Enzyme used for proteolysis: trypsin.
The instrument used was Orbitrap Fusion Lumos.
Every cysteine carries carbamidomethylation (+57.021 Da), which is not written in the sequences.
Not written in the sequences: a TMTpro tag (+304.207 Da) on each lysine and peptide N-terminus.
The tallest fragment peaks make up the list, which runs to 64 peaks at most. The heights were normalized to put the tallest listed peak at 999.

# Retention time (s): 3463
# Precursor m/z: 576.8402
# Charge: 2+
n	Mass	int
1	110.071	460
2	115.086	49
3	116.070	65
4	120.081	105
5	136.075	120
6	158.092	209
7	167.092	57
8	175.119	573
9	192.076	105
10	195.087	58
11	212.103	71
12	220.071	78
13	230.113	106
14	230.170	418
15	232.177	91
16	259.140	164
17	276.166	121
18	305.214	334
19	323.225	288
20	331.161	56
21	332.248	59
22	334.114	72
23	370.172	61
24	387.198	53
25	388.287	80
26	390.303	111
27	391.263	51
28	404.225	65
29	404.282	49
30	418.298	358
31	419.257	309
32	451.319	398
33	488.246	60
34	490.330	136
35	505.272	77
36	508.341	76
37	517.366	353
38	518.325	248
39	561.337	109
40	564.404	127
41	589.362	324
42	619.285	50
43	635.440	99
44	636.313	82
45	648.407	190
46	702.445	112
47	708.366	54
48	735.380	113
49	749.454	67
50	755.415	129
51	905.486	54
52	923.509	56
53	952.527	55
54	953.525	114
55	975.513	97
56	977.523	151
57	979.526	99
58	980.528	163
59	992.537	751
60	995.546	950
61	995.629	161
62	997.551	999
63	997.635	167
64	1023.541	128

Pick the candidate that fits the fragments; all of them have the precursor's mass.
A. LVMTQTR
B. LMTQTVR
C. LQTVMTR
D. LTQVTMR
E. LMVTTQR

A
b and y ions that find a matching peak: 10 for A, 3 for B, 4 for C, 3 for D and 7 for E.

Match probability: 99%
Explained peaks: [(158.092, "y1-NH3"), (175.119, "y1"), (259.140, "y2-NH3"), (276.166, "y2"), (305.214, "whole tag"), (331.161, "TQT internal"), (387.198, "y3-NH3"), (390.303, "a1"), (404.225, "y3"), (418.298, "b1"), (488.246, "y4-NH3"), (505.272, "y4"), (517.366, "b2"), (619.285, "y5-NH3"), (636.313, "y5"), (648.407, "b3"), (735.380, "y6"), (749.454, "b4")]